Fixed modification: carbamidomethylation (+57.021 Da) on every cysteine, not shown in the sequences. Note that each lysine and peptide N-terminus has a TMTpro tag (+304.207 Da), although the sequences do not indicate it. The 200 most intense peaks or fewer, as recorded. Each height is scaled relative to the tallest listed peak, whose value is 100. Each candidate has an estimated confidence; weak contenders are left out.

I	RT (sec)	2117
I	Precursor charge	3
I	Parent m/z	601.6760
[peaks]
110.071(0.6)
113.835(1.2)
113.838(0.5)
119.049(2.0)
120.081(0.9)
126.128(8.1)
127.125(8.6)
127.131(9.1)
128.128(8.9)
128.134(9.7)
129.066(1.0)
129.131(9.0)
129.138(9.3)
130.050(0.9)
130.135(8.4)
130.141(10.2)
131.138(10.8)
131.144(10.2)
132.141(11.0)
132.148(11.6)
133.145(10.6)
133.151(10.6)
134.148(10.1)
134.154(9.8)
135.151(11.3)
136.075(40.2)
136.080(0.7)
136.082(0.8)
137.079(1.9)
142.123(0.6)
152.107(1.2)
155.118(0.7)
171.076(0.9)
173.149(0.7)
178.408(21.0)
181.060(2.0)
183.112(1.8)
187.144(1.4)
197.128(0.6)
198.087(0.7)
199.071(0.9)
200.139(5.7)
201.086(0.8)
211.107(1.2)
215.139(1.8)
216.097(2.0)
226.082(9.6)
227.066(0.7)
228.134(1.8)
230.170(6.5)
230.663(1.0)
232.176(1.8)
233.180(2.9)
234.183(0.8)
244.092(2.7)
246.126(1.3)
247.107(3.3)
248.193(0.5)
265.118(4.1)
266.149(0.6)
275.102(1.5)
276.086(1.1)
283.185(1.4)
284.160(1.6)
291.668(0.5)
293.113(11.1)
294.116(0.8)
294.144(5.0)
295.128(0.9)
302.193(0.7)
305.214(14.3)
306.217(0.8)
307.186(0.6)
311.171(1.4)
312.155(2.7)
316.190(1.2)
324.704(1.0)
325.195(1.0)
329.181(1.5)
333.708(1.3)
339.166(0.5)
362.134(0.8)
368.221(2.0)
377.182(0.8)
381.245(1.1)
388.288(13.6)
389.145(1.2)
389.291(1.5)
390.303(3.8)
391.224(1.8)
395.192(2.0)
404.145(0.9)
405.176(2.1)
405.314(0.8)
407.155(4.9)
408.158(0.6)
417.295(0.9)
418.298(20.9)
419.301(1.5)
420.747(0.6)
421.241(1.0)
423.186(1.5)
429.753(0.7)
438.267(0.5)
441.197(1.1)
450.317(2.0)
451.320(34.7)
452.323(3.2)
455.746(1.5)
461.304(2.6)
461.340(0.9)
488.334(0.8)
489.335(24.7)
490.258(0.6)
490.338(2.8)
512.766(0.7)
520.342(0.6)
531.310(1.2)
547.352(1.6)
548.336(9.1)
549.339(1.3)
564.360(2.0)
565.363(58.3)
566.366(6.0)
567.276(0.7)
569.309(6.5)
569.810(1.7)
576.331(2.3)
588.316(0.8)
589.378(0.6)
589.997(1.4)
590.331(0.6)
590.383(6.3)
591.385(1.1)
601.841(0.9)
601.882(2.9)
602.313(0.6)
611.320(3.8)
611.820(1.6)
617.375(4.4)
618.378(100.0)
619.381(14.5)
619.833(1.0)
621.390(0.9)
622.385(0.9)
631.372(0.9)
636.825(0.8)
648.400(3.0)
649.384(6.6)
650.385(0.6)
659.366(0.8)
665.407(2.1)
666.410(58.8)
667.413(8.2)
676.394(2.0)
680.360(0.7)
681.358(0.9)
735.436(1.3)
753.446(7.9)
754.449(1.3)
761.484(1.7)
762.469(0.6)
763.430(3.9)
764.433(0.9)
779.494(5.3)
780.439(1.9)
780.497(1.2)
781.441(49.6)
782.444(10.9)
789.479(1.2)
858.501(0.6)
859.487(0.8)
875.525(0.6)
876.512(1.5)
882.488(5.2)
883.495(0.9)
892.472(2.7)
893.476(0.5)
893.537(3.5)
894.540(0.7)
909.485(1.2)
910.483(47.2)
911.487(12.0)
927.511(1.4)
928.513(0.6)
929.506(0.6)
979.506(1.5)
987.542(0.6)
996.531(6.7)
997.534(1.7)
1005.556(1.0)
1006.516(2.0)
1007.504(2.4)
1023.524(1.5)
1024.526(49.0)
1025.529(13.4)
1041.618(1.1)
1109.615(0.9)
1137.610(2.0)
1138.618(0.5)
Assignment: LAEYENLTNK - 99%
Mods: only the fixed ones | Chemical formula: C68[13C]14H133N15[15N]4O25 | Monoisotopic mass: 1802.0071 Da | Precursor error: -0.5 ppm | Matched intensity: 84% | Cleavages seen: 9 of 9 | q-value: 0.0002 | Taxon: Homo sapiens | Precursor neutral mass: 1802.006 Da
Peak labels: {"126.128": "reporter", "127.125": "reporter", "127.131": "reporter", "128.128": "reporter", "128.134": "reporter", "129.131": "reporter", "129.138": "reporter", "130.135": "reporter", "130.141": "reporter", "131.138": "reporter", "131.144": "reporter", "132.141": "reporter", "132.148": "reporter", "133.145": "reporter", "133.151": "reporter", "134.148": "reporter", "134.154": "reporter", "135.151": "reporter", "136.075": "Imm-Y", "137.079": "Imm-Y 13C", "187.144": "internal-LT-CO", "197.128": "internal-LT-H2O", "198.087": "internal-TN-H2O", "200.139": "internal-NL-CO", "201.086": "internal-AE", "215.139": "internal-LT", "216.097": "internal-TN", "226.082": "internal-EN-H2O", "228.134": "internal-NL", "244.092": "internal-EN", "265.118": "internal-EY-CO", "275.102": "internal-EY-H2O", "283.185": "y2++", "293.113": "internal-EY", "294.116": "internal-EY 13C", "305.214": "intact tag", "306.217": "intact tag 13C", "311.171": "internal-NLT-H2O", "324.704": "y3-H2O++", "325.195": "y3-NH3++", "329.181": "internal-NLT", "333.708": "y3++", "381.245": "y4-H2O++", "389.145": "internal-YEN-H2O", "390.303": "a1", "407.155": "internal-YEN", "408.158": "internal-YEN 13C", "418.298": "b1", "419.301": "b1 13C", "438.267": "y5-H2O++", "451.320": "y1", "452.323": "y1 13C", "461.340": "a2", "489.335": "b2", "490.338": "b2 13C", "547.352": "y2-H2O", "548.336": "y2-NH3", "549.339": "y2-NH3 13C", "565.363": "y2", "566.366": "y2 13C", "590.383": "a3", "591.385": "a3 13C", "618.378": "b3", "619.381": "b3 13C", "648.400": "y3-H2O", "649.384": "y3-NH3", "650.385": "y3-NH3 13C", "666.410": "y3", "667.413": "y3 13C", "753.446": "a4", "754.449": "a4 13C", "761.484": "y4-H2O", "762.469": "y4-NH3", "763.430": "b4-H2O", "764.433": "b4-H2O 13C", "779.494": "y4", "780.497": "y4 13C", "781.441": "b4", "782.444": "b4 13C", "875.525": "y5-H2O", "876.512": "y5-NH3", "882.488": "a5", "883.495": "a5 13C", "892.472": "b5-H2O", "893.476": "b5-H2O 13C", "893.537": "y5", "894.540": "y5 13C", "910.483": "b5", "911.487": "b5 13C", "996.531": "a6", "997.534": "a6 13C", "1005.556": "y6-NH3", "1006.516": "b6-H2O", "1007.504": "b6-NH3", "1024.526": "b6", "1025.529": "b6 13C", "1109.615": "a7", "1137.610": "b7", "1138.618": "b7 13C"}

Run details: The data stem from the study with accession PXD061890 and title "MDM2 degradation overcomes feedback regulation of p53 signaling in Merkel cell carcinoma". organism=Homo sapiens. For digestion, trypsin was used. Note that the data were acquired on Orbitrap Fusion Lumos with HCD fragmentation.